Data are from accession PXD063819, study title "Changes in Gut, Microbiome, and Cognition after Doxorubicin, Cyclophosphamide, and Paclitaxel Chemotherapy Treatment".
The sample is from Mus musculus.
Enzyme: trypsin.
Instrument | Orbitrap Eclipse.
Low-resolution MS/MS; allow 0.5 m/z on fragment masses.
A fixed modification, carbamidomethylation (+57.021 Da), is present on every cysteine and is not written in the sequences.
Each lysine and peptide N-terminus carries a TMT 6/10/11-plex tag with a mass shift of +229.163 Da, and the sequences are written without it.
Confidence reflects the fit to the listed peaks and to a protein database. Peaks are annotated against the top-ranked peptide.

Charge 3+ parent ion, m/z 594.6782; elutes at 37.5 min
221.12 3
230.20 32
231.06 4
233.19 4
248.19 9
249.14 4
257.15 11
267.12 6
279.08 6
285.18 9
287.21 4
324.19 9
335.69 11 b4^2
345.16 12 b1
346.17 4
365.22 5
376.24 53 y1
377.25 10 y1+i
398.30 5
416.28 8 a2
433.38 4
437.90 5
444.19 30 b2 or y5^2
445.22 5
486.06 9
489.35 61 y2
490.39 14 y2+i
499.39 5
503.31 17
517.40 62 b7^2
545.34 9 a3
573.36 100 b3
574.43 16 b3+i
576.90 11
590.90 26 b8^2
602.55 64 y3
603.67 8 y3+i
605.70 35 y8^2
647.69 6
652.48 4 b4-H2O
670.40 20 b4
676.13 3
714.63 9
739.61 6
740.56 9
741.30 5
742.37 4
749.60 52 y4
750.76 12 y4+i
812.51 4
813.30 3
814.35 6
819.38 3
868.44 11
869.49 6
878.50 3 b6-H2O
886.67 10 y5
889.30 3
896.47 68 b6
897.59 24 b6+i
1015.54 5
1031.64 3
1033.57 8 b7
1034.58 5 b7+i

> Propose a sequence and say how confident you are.
DVEPPEHFILK
Estimated probability: 0.99
Other possibilities: n/a

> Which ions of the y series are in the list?
y1, y2, y3, y4, y5 and y8.